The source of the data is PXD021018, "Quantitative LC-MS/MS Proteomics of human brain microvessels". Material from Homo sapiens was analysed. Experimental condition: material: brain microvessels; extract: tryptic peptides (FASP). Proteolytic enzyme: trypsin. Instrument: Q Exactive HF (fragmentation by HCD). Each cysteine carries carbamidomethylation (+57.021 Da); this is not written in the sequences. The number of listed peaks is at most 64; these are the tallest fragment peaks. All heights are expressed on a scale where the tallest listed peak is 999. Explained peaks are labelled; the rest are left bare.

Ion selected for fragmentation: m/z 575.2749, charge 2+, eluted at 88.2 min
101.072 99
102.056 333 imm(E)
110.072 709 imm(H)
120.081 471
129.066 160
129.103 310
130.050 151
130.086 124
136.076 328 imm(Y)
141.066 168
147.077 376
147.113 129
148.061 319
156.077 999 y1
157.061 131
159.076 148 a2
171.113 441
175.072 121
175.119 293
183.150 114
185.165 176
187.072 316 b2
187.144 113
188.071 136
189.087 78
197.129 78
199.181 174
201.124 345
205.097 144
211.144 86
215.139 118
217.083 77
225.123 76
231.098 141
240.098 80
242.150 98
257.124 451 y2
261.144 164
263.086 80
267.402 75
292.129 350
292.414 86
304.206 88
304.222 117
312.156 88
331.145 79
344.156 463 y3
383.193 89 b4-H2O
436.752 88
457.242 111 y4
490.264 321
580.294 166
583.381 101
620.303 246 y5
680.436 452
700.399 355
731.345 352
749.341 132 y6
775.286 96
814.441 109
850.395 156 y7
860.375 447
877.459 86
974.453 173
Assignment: ADLTEYLSTH
Confidence: confident, 99%
Other candidates: none found
Mods: none | Chemical formula: C50H76N12O19 | Monoisotopic mass: 1148.5350 Da | Protein: Cytochrome b-c1 complex subunit 1, mitochondrial (UQCRC1, P31930) | Position in protein: 214-223 | Organism: Homo sapiens | Specificity: one end was not made by the enzyme